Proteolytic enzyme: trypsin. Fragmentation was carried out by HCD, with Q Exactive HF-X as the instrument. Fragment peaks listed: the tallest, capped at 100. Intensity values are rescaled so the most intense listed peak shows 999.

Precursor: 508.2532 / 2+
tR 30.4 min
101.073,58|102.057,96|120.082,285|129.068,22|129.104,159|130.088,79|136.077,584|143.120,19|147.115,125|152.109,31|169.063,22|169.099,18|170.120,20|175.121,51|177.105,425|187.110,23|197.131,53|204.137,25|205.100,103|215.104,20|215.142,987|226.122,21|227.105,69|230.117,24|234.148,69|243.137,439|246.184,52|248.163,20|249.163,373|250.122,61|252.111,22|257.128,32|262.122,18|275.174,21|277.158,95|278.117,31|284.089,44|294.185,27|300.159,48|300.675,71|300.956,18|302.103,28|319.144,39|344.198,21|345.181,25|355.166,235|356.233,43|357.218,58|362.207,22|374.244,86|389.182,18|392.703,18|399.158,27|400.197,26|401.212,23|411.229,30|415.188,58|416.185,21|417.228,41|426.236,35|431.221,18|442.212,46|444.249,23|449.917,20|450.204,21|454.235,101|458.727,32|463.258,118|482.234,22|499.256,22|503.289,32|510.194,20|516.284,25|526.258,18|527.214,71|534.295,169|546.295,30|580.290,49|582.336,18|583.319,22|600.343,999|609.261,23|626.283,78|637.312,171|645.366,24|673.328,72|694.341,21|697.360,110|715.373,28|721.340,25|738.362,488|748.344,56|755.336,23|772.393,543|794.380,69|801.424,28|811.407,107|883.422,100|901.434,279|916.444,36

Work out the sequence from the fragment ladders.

Neutral precursor mass: 1014.492 Da, from m/z 508.2532 at charge 2+.

y series | from C-terminus | start H2O + H+ (19.018):
y1 147.115: +128.097 = K
y2 234.148: +87.033 = S
y3 362.207: +128.059 = Q
y4 463.258: +101.051 = T
y5 534.295: +71.037 = A
y6 697.360: +163.065 = Y
y7 811.407: +114.047 = N
Interval from the last y ion to the full peptide (MH+): 204.09 = possibly F + G

For the b series, read from the N-terminus and start from a proton (1.007):
b2 205.100: +204.093 = possibly F + G
b3 319.144: +114.044 = N

Sequence with mass gaps: (204.093 Da)NYATQSK.

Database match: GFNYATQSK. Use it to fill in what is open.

GF weighs 204.090, for the gap of 204.093.
The peptide's calculated mass is 1014.477 Da.

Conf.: very strong
Peak identities:
- immonium Q, 101.073
- immonium F, 120.082
- y1-H2O, 129.104
- y1-NH3, 130.088
- immonium Y, 136.077
- y1, 147.115
- a2, 177.105
- b2, 205.100
- y2, 234.148
- b3, 319.144
- y3-H2O, 344.198
- y3-NH3, 345.181
- y3, 362.207
- NYAT internal, 450.204
- y4, 463.258
- y5-H2O, 516.284
- y5, 534.295
- y6, 697.360
- y7-NH3, 794.380
- y7, 811.407
Apparently also in the isolation window: AGQLVAAEAGK, 2+, precursor 507.79. Ions: b2 129.068, y2 204.137, b3 257.128, y3 275.174, y6 546.295, y7 645.366